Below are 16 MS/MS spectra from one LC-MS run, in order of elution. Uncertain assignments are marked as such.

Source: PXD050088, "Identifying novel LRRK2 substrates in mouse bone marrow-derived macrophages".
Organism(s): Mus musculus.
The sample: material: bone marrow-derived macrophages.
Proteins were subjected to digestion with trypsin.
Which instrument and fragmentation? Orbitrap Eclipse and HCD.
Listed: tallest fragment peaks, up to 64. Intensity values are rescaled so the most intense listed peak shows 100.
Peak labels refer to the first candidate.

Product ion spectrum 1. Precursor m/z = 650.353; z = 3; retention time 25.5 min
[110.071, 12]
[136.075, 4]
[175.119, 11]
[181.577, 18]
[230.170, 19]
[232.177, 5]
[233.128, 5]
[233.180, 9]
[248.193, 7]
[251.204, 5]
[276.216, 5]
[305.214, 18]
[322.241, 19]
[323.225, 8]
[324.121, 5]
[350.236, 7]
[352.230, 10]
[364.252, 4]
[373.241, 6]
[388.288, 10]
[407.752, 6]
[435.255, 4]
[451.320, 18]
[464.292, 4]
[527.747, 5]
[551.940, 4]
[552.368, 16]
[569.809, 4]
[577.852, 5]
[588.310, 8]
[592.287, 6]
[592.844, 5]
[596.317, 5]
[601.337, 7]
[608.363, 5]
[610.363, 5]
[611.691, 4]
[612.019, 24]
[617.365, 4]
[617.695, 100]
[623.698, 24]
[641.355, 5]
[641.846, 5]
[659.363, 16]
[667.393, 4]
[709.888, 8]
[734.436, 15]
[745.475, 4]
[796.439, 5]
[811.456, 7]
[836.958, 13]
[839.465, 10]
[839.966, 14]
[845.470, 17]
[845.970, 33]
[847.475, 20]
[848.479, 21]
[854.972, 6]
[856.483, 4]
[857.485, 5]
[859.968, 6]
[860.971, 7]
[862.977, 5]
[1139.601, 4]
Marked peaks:
whole tag	305.214
b3^2	373.241
b4-98^2	407.752
y1	451.320
b5-98^2	464.292
y2	552.368
b7-98^2	592.844
precursor-98^3	617.695
y3	667.393
b3	745.475
y4	796.439
Likeliest peptide: [TMTpro]-RQRS[Phospho]IQEDTK[TMTpro] - 99%

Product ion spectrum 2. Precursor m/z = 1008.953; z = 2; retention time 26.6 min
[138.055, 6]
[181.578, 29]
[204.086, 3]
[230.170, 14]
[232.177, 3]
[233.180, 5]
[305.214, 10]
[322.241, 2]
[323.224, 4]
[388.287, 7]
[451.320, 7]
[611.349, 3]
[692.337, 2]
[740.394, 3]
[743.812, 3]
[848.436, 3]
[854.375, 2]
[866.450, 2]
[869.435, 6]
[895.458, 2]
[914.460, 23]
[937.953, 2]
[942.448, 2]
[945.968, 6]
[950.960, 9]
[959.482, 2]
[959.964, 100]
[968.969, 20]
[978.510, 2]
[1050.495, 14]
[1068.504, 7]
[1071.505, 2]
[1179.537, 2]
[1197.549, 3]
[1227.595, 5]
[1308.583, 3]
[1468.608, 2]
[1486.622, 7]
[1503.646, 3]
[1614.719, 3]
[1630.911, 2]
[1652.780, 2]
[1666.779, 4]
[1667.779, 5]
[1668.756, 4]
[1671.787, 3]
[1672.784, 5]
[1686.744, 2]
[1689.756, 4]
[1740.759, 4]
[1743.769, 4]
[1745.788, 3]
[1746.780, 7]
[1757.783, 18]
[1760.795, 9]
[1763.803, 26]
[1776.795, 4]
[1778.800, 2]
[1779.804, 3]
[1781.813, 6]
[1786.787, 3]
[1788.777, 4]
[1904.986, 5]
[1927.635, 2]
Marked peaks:
whole tag	305.214
y1	451.320
y2	611.349
b4-98	692.337
y3	740.394
b5-98	848.436
y4	869.435
precursor-98^2	959.964
b7-98	1050.495
b8-98	1179.537
y7	1227.595
b9-98	1308.583
b10-98	1468.608
Likeliest peptide: [TMTpro]-GTC[Carbamidomethyl]S[Phospho]RSDEEC[Carbamidomethyl]K[TMTpro] - 60% or [TMTpro]-GT[Phospho]C[Carbamidomethyl]SRSDEEC[Carbamidomethyl]K[TMTpro] - 25% or [TMTpro]-GTC[Carbamidomethyl]SRS[Phospho]DEEC[Carbamidomethyl]K[TMTpro] - 10%

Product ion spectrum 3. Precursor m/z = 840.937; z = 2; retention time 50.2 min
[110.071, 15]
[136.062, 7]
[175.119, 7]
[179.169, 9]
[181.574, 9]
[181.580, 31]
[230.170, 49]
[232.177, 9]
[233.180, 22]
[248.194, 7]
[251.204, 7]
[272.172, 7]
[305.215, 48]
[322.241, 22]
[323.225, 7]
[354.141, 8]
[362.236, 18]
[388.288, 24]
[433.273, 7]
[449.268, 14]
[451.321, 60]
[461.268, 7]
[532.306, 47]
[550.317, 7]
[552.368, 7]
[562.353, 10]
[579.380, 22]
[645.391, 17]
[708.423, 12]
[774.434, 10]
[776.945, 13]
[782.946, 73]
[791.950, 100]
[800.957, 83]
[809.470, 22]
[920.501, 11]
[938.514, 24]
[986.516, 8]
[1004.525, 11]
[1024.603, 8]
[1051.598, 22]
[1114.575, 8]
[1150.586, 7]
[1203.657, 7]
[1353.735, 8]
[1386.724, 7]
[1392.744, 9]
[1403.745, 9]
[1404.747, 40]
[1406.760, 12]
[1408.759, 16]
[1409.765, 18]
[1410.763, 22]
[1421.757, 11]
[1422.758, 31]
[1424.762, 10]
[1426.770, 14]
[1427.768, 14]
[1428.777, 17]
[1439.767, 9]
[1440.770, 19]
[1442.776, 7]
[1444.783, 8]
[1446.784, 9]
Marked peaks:
whole tag	305.215
b1	362.236
b2	449.268
y1	451.321
b3-98	532.306
y2-17	562.353
y2	579.380
b4-98	645.391
y3	708.423
b5-98	774.434
precursor-98^2	791.950
y4	809.470
y5-18	920.501
y5	938.514
b7-98	1004.525
y6	1051.598
Likeliest peptide: [TMTpro]-GST[Phospho]IETEQK[TMTpro] - 98%

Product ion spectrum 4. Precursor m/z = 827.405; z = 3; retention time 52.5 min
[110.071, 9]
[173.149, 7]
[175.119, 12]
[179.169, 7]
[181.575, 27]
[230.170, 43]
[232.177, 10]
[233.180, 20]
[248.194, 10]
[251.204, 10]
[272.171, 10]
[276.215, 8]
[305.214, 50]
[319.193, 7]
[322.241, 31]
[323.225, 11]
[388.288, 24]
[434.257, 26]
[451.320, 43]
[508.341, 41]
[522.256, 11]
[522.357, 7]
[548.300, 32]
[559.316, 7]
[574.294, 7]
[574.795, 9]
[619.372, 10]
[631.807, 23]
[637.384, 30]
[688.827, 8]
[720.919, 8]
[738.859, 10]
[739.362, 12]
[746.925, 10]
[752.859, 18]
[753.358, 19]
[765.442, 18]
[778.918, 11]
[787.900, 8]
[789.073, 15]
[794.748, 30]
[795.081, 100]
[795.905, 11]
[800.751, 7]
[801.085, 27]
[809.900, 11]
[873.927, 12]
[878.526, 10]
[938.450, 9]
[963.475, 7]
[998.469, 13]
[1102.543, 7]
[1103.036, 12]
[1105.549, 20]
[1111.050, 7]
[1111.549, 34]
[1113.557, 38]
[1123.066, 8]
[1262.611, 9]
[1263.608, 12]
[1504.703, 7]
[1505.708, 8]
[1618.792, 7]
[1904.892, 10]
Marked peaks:
whole tag	305.214
y1	451.320
y7-17^2	522.256
y9^2	631.807
y11^2	752.859
y11^2 13C	753.358
precursor-98^3	794.748
b7	1105.549
y9	1262.611
y9 13C	1263.608
y11	1504.703
y11 13C	1505.708
Likeliest peptide: [TMTpro]-AVEQEDELSDISQGGS[Phospho]K[TMTpro] - 50% or [TMTpro]-AVEQEDELSDIS[Phospho]QGGSK[TMTpro] - 30% or [TMTpro]-AVEQEDELS[Phospho]DISQGGSK[TMTpro] - 5%

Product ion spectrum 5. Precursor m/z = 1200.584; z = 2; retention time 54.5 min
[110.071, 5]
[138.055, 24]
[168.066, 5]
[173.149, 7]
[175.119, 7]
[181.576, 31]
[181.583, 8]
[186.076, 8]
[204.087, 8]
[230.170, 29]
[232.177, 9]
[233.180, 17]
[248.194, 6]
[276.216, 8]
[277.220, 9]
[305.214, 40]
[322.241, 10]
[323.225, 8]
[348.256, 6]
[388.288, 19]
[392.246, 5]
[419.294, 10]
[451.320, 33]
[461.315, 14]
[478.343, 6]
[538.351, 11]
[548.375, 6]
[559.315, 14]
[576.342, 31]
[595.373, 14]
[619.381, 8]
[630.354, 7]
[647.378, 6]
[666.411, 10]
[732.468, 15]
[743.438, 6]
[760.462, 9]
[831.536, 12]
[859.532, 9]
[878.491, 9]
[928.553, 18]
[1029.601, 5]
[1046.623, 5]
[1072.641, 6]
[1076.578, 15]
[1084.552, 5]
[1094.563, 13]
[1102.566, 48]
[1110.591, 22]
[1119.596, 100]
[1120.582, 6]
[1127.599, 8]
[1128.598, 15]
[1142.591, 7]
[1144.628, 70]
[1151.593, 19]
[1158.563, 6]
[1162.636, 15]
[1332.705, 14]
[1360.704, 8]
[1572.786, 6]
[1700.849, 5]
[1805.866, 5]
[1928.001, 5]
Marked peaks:
whole tag	305.214
y1	451.320
b1	461.315
y2	538.351
b2-17	559.315
b2	576.342
y3	595.373
a3	619.381
b3-17	630.354
b3	647.378
y4	666.411
a4	732.468
b4-17	743.438
b4	760.462
a5	831.536
b5	859.532
y6-64	878.491
b6-98	928.553
b7-98	1029.601
y8-64	1094.563
b8-98	1144.628
precursor-98^2	1151.593
y8	1158.563
b10-98	1360.704
Likeliest peptide: [TMTpro]-RDALVS[Phospho]TDSEM[Oxidation]EAGSK[TMTpro] - 55% or [TMTpro]-RDALVST[Phospho]DSEM[Oxidation]EAGSK[TMTpro] - 20% or [TMTpro]-RDALVSTDS[Phospho]EM[Oxidation]EAGSK[TMTpro] - 20%

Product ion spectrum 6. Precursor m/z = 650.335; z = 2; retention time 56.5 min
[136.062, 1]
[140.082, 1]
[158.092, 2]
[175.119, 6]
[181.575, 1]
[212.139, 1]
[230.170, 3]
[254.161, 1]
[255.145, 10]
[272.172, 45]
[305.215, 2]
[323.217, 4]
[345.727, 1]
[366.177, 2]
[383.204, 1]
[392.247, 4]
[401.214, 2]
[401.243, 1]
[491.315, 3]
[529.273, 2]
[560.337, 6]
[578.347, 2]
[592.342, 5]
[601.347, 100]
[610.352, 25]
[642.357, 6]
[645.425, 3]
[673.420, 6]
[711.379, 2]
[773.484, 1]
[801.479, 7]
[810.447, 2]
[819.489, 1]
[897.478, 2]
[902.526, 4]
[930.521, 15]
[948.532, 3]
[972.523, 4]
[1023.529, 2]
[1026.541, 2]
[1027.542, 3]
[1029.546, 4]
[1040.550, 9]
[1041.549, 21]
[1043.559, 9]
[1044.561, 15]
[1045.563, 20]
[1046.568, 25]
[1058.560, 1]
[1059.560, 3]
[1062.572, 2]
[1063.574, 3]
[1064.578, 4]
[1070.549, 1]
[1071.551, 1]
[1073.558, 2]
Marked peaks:
y1-17	158.092
y1	175.119
y2-18	254.161
y2-17	255.145
y2	272.172
whole tag	305.215
y3-18	383.204
b1	392.247
y3	401.214
b2	491.315
y4	529.273
b3-98	560.337
precursor-98^2	601.347
y5	642.357
b4-98	673.420
y6-98	711.379
b5-98	801.479
y7-98	810.447
b6-98	930.521
Likeliest peptide: [TMTpro]-SVS[Phospho]LQEPR - 99%

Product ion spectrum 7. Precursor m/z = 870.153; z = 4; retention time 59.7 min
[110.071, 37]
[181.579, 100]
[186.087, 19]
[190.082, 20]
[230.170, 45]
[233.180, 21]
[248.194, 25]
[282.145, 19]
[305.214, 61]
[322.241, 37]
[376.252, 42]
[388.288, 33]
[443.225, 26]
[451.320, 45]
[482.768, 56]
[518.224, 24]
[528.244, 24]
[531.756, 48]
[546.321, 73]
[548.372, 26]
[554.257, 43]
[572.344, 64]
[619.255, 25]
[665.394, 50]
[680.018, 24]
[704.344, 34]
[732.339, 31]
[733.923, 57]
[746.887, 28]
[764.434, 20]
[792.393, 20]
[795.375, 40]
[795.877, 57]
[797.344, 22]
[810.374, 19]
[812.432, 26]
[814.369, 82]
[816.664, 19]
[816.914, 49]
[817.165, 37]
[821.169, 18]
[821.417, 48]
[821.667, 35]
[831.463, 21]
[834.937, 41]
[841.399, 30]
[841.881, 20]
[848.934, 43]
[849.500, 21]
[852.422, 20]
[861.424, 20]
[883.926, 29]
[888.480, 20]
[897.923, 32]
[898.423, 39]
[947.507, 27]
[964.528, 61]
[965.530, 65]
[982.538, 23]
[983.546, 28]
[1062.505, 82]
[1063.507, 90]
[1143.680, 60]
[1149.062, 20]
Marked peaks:
Imm-H	110.071
whole tag	305.214
b1	376.252
y1	451.320
b3-98	546.321
y8^2	572.344
y10^2	665.394
y16^3	680.018
y11^2	733.923
b5-98	810.374
y14^2	888.480
y8	1143.680
y19^2	1149.062
Likeliest peptide: [TMTpro]-ATS[Phospho]PS[Phospho]SSVSGDFDDGHHSVPTPGPSRK[TMTpro] - 40% or [TMTpro]-ATS[Phospho]PSS[Phospho]SVSGDFDDGHHSVPTPGPSRK[TMTpro] - 20% or [TMTpro]-ATS[Phospho]PSSS[Phospho]VSGDFDDGHHSVPTPGPSRK[TMTpro] - 20%

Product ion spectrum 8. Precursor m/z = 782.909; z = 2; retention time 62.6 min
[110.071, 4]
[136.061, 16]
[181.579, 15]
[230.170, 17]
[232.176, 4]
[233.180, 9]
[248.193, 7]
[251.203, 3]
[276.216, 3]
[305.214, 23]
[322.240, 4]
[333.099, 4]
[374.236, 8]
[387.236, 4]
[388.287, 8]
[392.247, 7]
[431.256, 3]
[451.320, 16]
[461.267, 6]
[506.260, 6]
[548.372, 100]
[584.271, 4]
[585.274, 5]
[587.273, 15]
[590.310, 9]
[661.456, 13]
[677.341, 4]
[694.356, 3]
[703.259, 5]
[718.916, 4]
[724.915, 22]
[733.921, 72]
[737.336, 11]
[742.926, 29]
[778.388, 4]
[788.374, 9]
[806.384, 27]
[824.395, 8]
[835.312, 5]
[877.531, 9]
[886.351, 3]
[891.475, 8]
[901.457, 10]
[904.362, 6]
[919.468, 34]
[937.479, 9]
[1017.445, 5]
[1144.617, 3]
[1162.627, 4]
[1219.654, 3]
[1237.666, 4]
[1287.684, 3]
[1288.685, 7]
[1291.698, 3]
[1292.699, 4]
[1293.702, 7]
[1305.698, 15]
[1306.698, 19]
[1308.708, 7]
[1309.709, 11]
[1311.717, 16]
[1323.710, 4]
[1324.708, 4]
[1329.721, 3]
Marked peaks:
whole tag	305.214
y4-17^2	387.236
b1	392.247
y1	451.320
b2-98	461.267
y2	548.372
b3-98	590.310
y3	661.456
b4-98	677.341
precursor-98^2	733.921
b5-98	806.384
y5	877.531
b5-18	886.351
b5	904.362
b6-98	919.468
b6	1017.445
Likeliest peptide: [TMTpro]-SS[Phospho]ESELPK[TMTpro] - 90% or [TMTpro]-S[Phospho]SESELPK[TMTpro] - 5%

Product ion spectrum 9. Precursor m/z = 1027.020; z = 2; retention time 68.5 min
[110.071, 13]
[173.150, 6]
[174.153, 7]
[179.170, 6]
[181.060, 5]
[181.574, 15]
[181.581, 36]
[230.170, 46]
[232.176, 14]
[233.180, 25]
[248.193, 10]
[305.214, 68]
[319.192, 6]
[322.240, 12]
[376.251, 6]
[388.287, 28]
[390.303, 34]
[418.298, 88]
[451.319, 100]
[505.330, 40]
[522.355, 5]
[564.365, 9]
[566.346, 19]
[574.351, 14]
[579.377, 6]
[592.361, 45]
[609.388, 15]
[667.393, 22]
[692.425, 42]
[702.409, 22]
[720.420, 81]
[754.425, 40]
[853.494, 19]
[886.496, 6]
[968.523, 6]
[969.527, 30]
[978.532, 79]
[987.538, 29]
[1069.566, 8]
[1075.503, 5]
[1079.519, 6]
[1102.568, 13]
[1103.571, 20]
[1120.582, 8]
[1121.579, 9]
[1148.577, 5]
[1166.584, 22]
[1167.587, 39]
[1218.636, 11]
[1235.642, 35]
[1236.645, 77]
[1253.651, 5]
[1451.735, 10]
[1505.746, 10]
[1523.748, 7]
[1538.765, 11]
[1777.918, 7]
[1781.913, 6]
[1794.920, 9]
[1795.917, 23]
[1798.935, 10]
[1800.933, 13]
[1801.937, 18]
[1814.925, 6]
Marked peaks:
whole tag	305.214
a1	390.303
b1	418.298
y1	451.319
b2	505.330
a3	564.365
y2	566.346
b3-18	574.351
b3	592.361
y3	667.393
a4	692.425
b4-18	702.409
b4	720.420
y4	754.425
y5	853.494
b6-98	886.496
y6	968.523
b7-98	987.538
y7	1069.566
b8-98	1102.568
y9-98	1235.642
Likeliest peptide: [TMTpro]-LSSQPS[Phospho]TDVSTDK[TMTpro] - 95%

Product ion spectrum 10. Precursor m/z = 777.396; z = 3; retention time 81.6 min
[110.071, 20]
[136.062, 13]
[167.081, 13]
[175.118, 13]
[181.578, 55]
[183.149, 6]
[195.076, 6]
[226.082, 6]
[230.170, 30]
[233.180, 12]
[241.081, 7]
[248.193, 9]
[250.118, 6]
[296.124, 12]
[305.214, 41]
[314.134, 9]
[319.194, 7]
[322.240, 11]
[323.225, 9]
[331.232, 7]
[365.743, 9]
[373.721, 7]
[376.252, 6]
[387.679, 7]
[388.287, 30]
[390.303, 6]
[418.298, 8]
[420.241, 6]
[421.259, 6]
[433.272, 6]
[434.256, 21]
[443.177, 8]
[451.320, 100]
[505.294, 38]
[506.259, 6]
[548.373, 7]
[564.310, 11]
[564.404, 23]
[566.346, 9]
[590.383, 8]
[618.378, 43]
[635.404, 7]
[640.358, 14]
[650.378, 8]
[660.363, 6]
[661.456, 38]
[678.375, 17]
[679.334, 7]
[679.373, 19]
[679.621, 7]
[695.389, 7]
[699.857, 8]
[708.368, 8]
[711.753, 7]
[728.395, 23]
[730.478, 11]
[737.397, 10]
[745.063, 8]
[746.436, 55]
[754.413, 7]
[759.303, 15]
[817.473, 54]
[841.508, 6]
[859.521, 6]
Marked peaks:
internal PSE-18	296.124
whole tag	305.214
internal PSE	314.134
y3^2	331.232
y4-98^2	365.743
b1	434.256
internal PSEE	443.177
y1	451.320
b2	505.294
y2	564.404
a3	590.383
b3	618.378
y3	661.456
y10-98^2	708.368
y4-98	730.478
b4	746.436
b5	817.473
y5-98	859.521
Likeliest peptide: [TMTpro]-EAIQAPSEENES[Phospho]PLK[TMTpro] - 98%

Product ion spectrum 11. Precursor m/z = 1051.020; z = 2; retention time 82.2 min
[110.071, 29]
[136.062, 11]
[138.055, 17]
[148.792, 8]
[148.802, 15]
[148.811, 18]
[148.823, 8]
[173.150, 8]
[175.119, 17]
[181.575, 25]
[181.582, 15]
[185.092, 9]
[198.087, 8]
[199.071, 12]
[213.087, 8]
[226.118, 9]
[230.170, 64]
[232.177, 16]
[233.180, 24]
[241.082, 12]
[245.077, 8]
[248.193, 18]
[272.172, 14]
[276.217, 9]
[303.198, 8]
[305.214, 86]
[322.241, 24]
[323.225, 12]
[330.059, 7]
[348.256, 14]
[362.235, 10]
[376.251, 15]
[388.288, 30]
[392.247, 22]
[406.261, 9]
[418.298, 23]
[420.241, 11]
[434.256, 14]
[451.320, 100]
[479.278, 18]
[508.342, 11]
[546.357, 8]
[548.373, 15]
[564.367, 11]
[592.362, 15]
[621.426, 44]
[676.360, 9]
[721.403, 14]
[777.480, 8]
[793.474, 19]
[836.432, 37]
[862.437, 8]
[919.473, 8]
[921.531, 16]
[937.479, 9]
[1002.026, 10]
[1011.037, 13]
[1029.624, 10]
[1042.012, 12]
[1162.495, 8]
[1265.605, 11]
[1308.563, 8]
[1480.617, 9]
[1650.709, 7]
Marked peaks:
whole tag	305.214
b1	392.247
y1	451.320
b2	479.278
a3	564.367
b3	592.362
y3	621.426
b4	721.403
y5	793.474
b5	836.432
b6-18	919.473
y7	921.531
b6	937.479
precursor-98^2	1002.026
precursor-18^2	1042.012
b7-18	1162.495
y9	1265.605
b9	1308.563
b11	1480.617
b13	1650.709
Likeliest peptide: [TMTpro]-SSLEDTY[Phospho]GAGDGLK[TMTpro] - 99%

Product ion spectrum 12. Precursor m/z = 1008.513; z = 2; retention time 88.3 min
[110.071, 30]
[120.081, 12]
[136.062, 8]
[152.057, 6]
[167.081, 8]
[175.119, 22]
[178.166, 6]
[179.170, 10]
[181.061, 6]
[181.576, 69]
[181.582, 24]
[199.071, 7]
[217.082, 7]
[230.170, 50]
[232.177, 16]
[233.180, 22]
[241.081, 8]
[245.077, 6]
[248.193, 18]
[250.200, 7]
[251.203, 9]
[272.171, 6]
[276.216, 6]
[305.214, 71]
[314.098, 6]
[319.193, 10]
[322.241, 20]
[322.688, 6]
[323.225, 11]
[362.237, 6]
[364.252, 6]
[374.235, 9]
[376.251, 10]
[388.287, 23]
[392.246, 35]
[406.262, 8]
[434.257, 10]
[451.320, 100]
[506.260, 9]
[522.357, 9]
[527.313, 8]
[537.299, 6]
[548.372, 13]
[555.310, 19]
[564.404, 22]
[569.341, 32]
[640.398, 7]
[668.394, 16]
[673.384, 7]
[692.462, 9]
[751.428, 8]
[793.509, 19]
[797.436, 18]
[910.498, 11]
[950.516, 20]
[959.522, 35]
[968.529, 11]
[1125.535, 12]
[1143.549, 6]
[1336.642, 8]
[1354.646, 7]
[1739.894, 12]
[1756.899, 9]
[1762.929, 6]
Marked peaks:
whole tag	305.214
a1	364.252
b1	392.246
y1	451.320
a2	527.313
b2-18	537.299
b2	555.310
y2	564.404
a3	640.398
b3	668.394
y3	692.462
y4	793.509
b4	797.436
precursor-98^2	959.522
b8-98	1125.535
b10-98	1354.646
Likeliest peptide: [TMTpro]-SYLEGS[Phospho]SDTQLK[TMTpro] - 60% or [TMTpro]-SYLEGSS[Phospho]DTQLK[TMTpro] - 40%

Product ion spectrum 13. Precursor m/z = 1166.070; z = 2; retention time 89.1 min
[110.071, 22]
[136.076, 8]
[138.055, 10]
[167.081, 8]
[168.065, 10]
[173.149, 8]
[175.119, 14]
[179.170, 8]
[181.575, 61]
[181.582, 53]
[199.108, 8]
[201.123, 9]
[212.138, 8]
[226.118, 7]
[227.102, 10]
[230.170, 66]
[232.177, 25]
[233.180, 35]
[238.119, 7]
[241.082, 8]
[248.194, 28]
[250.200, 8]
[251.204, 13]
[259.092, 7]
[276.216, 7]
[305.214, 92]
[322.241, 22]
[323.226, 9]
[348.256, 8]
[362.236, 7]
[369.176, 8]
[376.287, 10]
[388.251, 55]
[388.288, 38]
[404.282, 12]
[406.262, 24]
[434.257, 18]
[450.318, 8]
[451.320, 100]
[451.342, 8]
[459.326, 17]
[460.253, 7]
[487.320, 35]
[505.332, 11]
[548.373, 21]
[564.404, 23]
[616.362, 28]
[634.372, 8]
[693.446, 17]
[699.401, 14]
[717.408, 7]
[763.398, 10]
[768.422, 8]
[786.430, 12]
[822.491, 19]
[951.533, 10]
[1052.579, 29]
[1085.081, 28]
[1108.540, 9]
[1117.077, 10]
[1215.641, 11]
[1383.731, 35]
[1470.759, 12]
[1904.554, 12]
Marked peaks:
Imm-Y	136.076
whole tag	305.214
y1	451.320
b2-98	487.320
y2	564.404
b3-98	616.362
y3	693.446
b4-98	763.398
y4	822.491
y5	951.533
y6	1052.579
precursor-98^2	1117.077
y7	1215.641
y9	1383.731
y10	1470.759
Likeliest peptide: [TMTpro]-T[Phospho]VEM[Oxidation]SPAYTEEELK[TMTpro] - 55% or [TMTpro]-TVEM[Oxidation]S[Phospho]PAYTEEELK[TMTpro] - 45%

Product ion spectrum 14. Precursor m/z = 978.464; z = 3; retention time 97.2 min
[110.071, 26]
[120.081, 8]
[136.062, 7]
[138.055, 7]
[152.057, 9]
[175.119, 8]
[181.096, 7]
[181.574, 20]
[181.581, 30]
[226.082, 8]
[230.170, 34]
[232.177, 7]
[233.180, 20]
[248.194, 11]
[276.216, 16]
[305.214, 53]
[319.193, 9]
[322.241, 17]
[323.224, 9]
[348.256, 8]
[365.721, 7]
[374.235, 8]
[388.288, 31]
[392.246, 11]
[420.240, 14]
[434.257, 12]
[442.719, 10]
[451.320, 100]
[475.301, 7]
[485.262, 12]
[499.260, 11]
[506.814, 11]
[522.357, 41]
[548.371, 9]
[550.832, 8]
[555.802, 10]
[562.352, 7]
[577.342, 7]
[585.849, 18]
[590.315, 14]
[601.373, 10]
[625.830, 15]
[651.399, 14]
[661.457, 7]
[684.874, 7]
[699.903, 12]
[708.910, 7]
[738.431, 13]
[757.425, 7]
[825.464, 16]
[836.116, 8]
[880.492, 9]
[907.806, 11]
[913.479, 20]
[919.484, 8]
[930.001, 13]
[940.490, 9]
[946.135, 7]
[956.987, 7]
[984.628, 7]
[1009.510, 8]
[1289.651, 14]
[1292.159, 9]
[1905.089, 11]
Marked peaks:
whole tag	305.214
b5^2	442.719
y1	451.320
b6^2	499.260
b7-98^2	506.814
y2	522.357
b7^2	555.802
b9-98^2	585.849
b8-18^2	590.315
b3-98	601.373
b9-18^2	625.830
y3	651.399
b11-98^2	699.903
y4	738.431
y5	825.464
y6	940.490
y7-98	1009.510
Likeliest peptide: [TMTpro]-RAS[Phospho]QGLISAVENSES[Phospho]DSSEAK[TMTpro] - 55% or [TMTpro]-RAS[Phospho]QGLIS[Phospho]AVENSESDSSEAK[TMTpro] - 35% or [TMTpro]-RAS[Phospho]QGLISAVENS[Phospho]ESDSSEAK[TMTpro] - 10%

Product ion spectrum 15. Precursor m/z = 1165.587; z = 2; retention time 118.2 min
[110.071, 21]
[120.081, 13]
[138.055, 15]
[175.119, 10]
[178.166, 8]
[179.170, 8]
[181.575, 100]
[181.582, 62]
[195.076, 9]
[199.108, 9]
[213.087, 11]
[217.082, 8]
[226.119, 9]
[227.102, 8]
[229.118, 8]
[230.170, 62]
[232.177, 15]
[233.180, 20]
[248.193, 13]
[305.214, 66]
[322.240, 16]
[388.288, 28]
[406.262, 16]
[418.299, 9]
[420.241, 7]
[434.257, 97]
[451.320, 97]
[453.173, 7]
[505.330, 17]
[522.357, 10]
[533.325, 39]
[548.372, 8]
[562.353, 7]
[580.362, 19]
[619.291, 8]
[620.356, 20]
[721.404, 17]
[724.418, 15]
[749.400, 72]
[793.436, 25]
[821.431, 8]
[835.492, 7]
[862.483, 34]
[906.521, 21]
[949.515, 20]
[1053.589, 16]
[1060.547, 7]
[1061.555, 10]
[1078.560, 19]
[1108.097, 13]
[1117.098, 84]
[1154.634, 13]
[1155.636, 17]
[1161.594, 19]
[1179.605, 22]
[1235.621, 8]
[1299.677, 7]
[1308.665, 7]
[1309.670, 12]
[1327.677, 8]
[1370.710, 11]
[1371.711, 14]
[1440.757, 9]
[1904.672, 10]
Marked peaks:
Imm-F	120.081
internal SE	217.082
whole tag	305.214
a1	406.262
b1	434.257
y1	451.320
a2	505.330
b2	533.325
y2-18	562.353
y2	580.362
b3	620.356
a4	721.404
y4	724.418
b4	749.400
y5-98	793.436
b5	862.483
y6-98	906.521
b6	949.515
y7-98	1053.589
b7-18	1060.547
b7	1078.560
y8-98	1154.634
y8-98 13C	1155.636
b8-18	1161.594
b8	1179.605
b9-18	1308.665
y10-98	1370.710
y10-98 13C	1371.711
Likeliest peptide: [TMTpro]-EVSELSETFIS[Phospho]GSEK[TMTpro] - 98%

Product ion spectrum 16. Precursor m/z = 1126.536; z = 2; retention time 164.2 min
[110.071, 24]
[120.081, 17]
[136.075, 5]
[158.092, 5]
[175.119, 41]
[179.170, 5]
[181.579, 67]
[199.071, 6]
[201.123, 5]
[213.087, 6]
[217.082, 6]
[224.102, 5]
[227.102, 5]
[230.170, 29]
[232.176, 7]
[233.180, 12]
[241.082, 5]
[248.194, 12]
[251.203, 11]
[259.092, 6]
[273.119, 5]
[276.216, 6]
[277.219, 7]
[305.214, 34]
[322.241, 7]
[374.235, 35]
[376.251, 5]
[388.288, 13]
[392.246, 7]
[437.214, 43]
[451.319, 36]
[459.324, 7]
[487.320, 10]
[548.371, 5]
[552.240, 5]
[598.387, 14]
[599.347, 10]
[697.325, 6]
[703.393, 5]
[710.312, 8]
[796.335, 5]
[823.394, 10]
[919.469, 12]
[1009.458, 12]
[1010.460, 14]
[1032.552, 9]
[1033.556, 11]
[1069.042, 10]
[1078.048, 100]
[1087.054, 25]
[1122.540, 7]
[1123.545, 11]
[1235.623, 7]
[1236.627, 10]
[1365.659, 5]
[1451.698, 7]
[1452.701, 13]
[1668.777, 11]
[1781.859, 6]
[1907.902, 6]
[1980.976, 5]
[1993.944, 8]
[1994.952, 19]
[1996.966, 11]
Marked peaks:
Imm-F	120.081
y1-17	158.092
y1	175.119
y2-17	273.119
whole tag	305.214
b1	392.246
y3	437.214
b2-18	487.320
y4	552.240
b4-98	703.393
y6	710.312
y7	823.394
b6-98	919.469
y9	1009.458
y9 13C	1010.460
b7-98	1032.552
b7-98 13C	1033.556
y10	1122.540
y11	1235.623
y11 13C	1236.627
y13	1451.698
y13 13C	1452.701
Likeliest peptide: [TMTpro]-SLS[Phospho]ESELIGELSADFDR - 50% or [TMTpro]-S[Phospho]LSESELIGELSADFDR - 45%